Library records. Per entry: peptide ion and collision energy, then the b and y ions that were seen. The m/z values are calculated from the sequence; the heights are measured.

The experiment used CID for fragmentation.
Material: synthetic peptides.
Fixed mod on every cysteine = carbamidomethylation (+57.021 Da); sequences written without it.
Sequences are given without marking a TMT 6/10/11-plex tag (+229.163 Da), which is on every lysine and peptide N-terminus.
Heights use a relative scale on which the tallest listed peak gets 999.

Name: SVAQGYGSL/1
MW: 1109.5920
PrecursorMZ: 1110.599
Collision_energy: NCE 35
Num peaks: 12
317.202 60 b1+
416.271 300 b2+
487.308 400 b3+
496.240 10 y5+
615.366 749 b4+
624.299 20 y6+
672.388 659 b5+
695.336 30 y7+
794.404 20 y8+
835.451 999 b6+
892.473 619 b7+
979.505 829 b8+

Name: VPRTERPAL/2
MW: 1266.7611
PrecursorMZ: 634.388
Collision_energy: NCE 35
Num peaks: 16
300.192 113 y3+
329.239 528 b1+
343.695 57 y6++
406.745 132 b5++
456.293 396 y4+
470.272 245 y8++
484.796 754 b6++
533.322 57 b7++
568.841 999 b8++
582.393 113 b3+
585.336 75 y5+
683.440 57 b4+
686.383 151 y6+
812.483 434 b5+
939.537 320 y8+
968.584 94 b6+

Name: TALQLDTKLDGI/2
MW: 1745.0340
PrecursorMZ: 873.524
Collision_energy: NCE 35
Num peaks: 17
331.218 30 b1+
402.255 60 b2+
515.339 70 b3+
643.398 120 b4+
665.411 120 b8++
721.953 90 b9++
756.482 60 b5+
774.492 30 y5+
779.466 999 b10++
807.977 40 b11++
875.540 10 y6+
972.556 20 b7+
990.567 50 y7+
1103.651 50 y8+
1231.710 30 y9+
1344.794 30 y10+
1415.831 30 y11+

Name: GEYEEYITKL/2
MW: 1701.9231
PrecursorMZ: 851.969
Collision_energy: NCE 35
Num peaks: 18
287.192 30 b1+
416.234 200 b2+
489.360 130 y2+
579.298 110 b3+
590.407 350 y3+
703.492 190 y4+
708.340 270 b4+
708.877 70 y9++
786.422 999 b9++
837.383 340 b5+
866.555 270 y5+
995.597 230 y6+
1000.446 310 b6+
1113.530 320 b7+
1124.640 130 y7+
1214.578 100 b8+
1287.703 190 y8+
1416.746 60 y9+

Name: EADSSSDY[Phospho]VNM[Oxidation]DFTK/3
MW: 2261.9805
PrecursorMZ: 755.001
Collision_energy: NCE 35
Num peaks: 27
312.700 30 y3++
359.213 100 b1+
376.276 999 y1+
430.250 50 b2+
443.731 150 y5++
477.323 599 y2+
500.752 270 y6++
545.277 180 b3+
550.286 70 y7++
624.392 230 y3+
632.309 240 b4+
671.801 80 y8++
719.341 719 b5+
729.315 350 y9++
739.419 529 y4+
772.831 20 y10++
806.373 70 b6+
816.347 50 y11++
859.863 40 y12++
886.454 80 y5+
917.376 50 y13++
921.400 110 b7+
1000.497 150 y6+
1099.566 10 y7+
1164.430 220 b8+
1263.498 250 b9+
1377.541 60 b10+

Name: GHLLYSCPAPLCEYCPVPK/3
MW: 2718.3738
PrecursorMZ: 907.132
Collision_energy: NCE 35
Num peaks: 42
269.171 10 b3++
376.276 60 y1+
407.245 20 b5++
415.244 50 y5++
424.251 20 b2+
450.761 10 b6++
473.328 759 y2+
530.776 30 b7++
537.335 60 b3+
572.397 30 y3+
579.302 30 b8++
614.821 150 b9++
641.312 60 y8++
650.419 90 b4+
663.347 120 b10++
669.450 889 y4+
719.889 90 b11++
746.380 390 y10++
799.905 80 b12++
813.482 130 b5+
829.480 330 y5+
830.425 270 y12++
864.426 270 b13++
945.958 370 b14++
953.957 60 y14++
992.544 150 y6+
1025.973 999 b15++
1035.488 30 y15++
1060.545 140 b7+
1074.499 20 b16++
1092.031 20 y16++
1121.586 110 y7+
1124.034 629 b17++
1172.560 10 b18++
1228.635 420 b9+
1281.617 100 y8+
1394.701 10 y9+
1438.771 50 b11+
1491.754 70 y10+
1598.802 10 b12+
1659.844 20 y12+
1890.908 20 b14+

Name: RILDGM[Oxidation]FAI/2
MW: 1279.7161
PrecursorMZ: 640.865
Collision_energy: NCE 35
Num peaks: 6
364.237 874 b4++
466.265 125 b6++
539.799 375 b7++
575.318 999 b8++
612.439 125 b3+
727.466 874 b4+

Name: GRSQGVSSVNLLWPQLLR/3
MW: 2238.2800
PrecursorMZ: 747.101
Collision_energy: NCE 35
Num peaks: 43
288.203 10 y2+
313.703 20 y5++
358.206 20 b5++
401.287 30 y3+
406.742 20 y6++
407.740 30 b6++
451.256 40 b7++
463.285 10 y7++
494.772 120 b8++
529.346 60 y4+
530.325 100 b3+
544.307 130 b9++
576.848 20 y9++
601.328 759 b10++
626.398 739 y5+
657.870 589 b11++
658.383 400 b4+
669.898 10 y11++
713.414 60 y12++
714.412 999 b12++
715.405 180 b5+
762.948 10 y13++
791.459 10 y14++
807.452 360 b13++
812.478 619 y6+
814.473 60 b6+
855.978 10 b14++
899.005 10 y16++
901.505 30 b7+
920.007 40 b15++
925.562 330 y7+
976.549 50 b16++
988.537 50 b8+
1033.091 100 b17++
1038.646 100 y8+
1087.606 40 b9+
1152.689 140 y9+
1201.649 40 b10+
1251.757 20 y10+
1314.733 20 b11+
1338.789 20 y11+
1427.817 50 b12+
1613.896 20 b13+

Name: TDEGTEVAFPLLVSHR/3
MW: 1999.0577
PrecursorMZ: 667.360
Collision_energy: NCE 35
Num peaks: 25
312.178 10 y2+
399.210 100 y3+
411.253 280 y7++
446.245 20 b2+
484.787 170 y8++
498.278 180 y4+
520.306 50 y9++
569.840 20 y10++
575.287 30 b3+
611.362 180 y5+
632.309 30 b4+
634.362 40 y11++
713.396 10 y13++
724.446 90 y6+
733.357 50 b5+
777.917 20 y14++
821.499 999 y7+
862.399 480 b6+
913.480 20 b15++
961.468 100 b7+
968.568 220 y8+
1032.505 320 b8+
1039.605 100 y9+
1138.673 10 y10+
1179.573 200 b9+

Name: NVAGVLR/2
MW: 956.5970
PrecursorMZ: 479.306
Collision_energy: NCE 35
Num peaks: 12
175.119 400 y1+
288.203 70 y2+
344.213 210 b1+
387.271 20 y3+
443.282 210 b2+
444.293 110 y4+
514.319 140 b3+
515.330 260 y5+
571.340 340 b4+
614.398 210 y6+
670.409 999 b5+
783.493 659 b6+

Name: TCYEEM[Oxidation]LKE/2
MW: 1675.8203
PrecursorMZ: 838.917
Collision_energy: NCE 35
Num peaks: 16
331.218 120 b1+
447.744 20 y5++
491.249 120 b2+
505.318 220 y2+
618.402 140 y3+
654.312 110 b3+
673.812 20 y8++
765.438 999 y4+
783.354 360 b4+
894.480 140 y5+
912.397 390 b5+
1023.523 80 y6+
1059.432 70 b6+
1172.516 80 b7+
1186.586 60 y7+
1346.617 80 y8+